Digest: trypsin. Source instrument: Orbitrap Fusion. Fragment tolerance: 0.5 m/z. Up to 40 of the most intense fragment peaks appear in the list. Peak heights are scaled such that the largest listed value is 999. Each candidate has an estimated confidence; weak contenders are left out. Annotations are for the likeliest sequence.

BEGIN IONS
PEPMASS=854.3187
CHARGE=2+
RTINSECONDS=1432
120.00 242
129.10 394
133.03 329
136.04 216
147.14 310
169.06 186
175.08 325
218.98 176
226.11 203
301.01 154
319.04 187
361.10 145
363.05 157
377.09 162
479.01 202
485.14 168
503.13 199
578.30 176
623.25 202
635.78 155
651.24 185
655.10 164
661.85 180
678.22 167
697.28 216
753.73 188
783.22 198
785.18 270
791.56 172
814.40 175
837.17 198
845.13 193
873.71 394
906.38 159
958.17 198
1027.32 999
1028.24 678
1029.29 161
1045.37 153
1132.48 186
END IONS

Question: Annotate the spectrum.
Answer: 120.00 = immonium F, 129.10 = y1-H2O, 147.14 = y1, 175.08 = a2, 363.05 = b3, 377.09 = y3, 503.13 = b5-H2O, 623.25 = y5, 783.22 = y6, 845.13 = parent-H2O++, 1027.32 = y8, 1028.24 = y8 iso1

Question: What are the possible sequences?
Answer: SDC[+57.0215]GTC[+57.0215]PFC[+57.0215]MDMVK (confident, 99%)

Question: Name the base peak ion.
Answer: The peak at m/z 1027.32 is assigned to y8, which represents the last 8 residues (PFCMDMVK), charge 1+.

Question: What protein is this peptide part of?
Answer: JmjC domain-containing histone demethylation protein 1 (Kdm2, Q9VHH9, Drosophila melanogaster), residues 687 to 700 (other genes whose proteins hold it: 1).

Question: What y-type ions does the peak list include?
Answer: y1, y3, y5, y6 and y8.

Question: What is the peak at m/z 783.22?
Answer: The signal at m/z 783.22 is annotated y6: the last 6 residues (CMDMVK), charge 1+.